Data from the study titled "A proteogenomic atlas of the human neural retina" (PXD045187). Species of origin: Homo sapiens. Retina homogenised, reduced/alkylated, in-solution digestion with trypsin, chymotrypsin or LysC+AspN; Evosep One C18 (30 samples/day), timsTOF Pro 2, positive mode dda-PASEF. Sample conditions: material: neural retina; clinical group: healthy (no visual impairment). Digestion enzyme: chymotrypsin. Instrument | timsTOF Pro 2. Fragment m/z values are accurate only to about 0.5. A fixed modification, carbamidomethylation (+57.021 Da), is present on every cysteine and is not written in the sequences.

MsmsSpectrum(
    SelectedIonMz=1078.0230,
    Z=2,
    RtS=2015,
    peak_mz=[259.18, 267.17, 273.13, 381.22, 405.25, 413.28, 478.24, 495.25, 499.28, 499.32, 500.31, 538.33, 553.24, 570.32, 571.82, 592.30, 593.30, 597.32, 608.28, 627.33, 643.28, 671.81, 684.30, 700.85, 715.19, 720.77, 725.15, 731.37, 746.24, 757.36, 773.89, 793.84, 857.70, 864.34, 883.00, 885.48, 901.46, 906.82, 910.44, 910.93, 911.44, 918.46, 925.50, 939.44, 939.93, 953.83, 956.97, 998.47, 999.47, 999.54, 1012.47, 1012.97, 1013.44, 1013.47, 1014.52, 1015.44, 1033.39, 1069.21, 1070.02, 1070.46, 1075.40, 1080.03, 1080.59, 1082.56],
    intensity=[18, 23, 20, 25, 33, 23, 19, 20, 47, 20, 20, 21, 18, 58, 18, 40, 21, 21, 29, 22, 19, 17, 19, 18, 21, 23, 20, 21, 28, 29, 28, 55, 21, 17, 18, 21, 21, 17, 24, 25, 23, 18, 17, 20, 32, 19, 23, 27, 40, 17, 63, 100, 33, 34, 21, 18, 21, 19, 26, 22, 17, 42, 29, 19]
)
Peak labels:
m/z 499.28: y4
m/z 627.33: y5
m/z 1013.47: y9
m/z 1070.46: y10
m/z 500.31: b5
m/z 1012.47: b20++
m/z 939.44: y8-NH3
m/z 597.32: b6-H2O
m/z 885.48: b9 or y7
m/z 1069.21: p-H2O++
Interpretation: VMAVVDKAAEAGGAEEQYGFL
Est. probability: 0.90
Modifications: none
Elemental formula: C95H147N23O32S
Calculated monoisotopic mass: 2154.0303 Da
Error: +0.5 ppm
Share of listed intensity explained: 17%
Observed mass: 2154.031 Da
Stretches of unproven order: V1-V5, D6-A11, G13-E16, Y18-F20